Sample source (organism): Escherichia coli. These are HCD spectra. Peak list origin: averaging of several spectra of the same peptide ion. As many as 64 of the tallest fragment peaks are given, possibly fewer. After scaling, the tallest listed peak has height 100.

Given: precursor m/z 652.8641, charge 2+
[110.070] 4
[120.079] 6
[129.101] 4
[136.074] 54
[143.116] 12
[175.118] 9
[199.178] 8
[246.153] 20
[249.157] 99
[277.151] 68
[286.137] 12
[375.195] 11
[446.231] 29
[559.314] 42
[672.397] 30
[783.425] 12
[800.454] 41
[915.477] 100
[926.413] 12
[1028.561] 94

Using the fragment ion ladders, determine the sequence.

The uncharged mass of the precursor at m/z 652.8641 (2+) is 1303.714 Da.

y ladder (C-terminus first), start = water + proton (19.018):
y1 175.118: +156.100 = R
y2 246.153: +71.035 = A
y3 375.195: +129.042 = E
y4 446.231: +71.036 = A
y5 559.314: +113.083 = L/I
y6 672.397: +113.083 = L/I
y7 800.454: +128.057 = Q
y8 915.477: +115.023 = D
y9 1028.561: +113.084 = L/I
Going from the last y ion to the whole peptide (MH+): 276.16 = a gap that could be L/I + Y

Reading, N- to C-terminus: {276.16}LDQLLAEAR (unresolved stretches are given as masses). L = Leu or Ile.

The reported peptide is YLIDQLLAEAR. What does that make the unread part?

276.16 Da is YL, whose residues add up to 276.147.
Its calculated mass is 1303.714 Da, and the precursor gives 1303.714.

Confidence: 0.99
Fragment annotation: 136.074 imm Y, 175.118 y1, 246.153 y2, 249.157 a2, 277.151 b2, 375.195 y3, 446.231 y4, 559.314 y5, 672.397 y6, 783.425 y7-NH3, 800.454 y7, 915.477 y8, 1028.561 y9